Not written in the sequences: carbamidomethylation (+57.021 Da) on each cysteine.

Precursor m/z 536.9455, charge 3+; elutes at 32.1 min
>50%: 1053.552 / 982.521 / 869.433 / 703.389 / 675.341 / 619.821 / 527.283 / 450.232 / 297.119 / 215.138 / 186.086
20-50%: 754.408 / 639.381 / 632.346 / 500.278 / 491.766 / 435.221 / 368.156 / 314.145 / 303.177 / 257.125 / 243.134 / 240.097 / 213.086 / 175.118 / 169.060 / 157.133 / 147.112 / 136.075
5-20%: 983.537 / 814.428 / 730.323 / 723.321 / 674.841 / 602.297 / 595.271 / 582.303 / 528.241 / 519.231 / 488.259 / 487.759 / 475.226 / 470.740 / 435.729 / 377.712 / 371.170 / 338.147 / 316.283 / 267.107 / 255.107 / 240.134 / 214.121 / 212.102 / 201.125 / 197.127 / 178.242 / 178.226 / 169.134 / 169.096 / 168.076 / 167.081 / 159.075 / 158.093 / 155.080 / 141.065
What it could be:
1. DLTPEAICHRTAPK - 90%
Chemical formula: C68H113N21O22S | Precursor error: +3.5 ppm | Share of listed intensity explained: 24% | Bonds covered: 5 of 13 | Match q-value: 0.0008 | Order taken from the database: D1-E5, C8-H9, R10-P13
Peaks accounted for: y1 at 147.112, y7 at 869.433, y7 2+ at 435.221, y8 at 982.521, y8 2+ at 491.766, y9 at 1053.552, y9 2+ at 527.283, b9 2+ at 519.231, a2 at 201.125

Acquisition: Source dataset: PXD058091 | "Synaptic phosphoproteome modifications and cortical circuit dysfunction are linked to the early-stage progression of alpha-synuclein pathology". Sampled organism(s): Mus musculus. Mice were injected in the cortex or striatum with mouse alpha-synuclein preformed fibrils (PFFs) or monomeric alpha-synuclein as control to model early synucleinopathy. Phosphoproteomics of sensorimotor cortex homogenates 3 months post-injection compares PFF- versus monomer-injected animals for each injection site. The sample: strain: C57; material: sensorimotor cortex homogenate; treatment: alpha-synuclein preformed fibrils; time: 3 months post-injection; extract: phosphopeptide enrichment (PolyMAC). Proteins were digested with trypsin. Instrument and fragmentation method: Orbitrap Fusion Lumos, HCD.